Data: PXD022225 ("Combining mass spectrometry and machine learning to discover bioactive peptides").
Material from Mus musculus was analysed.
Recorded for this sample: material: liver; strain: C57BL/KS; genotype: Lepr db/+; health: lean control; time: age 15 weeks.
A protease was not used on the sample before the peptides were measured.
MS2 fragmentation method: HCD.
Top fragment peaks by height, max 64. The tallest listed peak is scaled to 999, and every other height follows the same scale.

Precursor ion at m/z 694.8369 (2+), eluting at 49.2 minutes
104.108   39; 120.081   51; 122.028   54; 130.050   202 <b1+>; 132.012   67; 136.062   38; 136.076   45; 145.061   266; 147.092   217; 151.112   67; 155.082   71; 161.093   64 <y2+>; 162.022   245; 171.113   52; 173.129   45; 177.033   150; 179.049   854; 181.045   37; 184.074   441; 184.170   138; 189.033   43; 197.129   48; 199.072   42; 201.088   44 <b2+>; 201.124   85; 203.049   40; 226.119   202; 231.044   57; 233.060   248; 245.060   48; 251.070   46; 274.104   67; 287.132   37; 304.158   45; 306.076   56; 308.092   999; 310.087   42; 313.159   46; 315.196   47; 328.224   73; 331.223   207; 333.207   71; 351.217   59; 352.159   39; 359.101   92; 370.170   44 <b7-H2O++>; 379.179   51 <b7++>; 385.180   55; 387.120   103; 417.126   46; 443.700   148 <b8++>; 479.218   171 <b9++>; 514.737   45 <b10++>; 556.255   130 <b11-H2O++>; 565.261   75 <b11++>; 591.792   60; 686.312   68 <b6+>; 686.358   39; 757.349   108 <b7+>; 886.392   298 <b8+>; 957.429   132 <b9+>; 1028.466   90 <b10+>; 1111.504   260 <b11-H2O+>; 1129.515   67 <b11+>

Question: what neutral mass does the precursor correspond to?
1387.659 Da. Working: subtract the proton mass 1.00728 from the m/z, then multiply by 2.

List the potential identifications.
[Acetyl]-SAEREAAEAATVAA
Est. probability: 99%

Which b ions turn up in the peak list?
b1, b2, b6, b7, b8, b9, b10 and b11.

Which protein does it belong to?
Synaptic vesicle membrane protein VAT-1 homolog (Vat1, Q62465), residues 2 to 15.

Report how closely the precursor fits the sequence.
m/z (calc) = 694.8362; error = +0.9 ppm.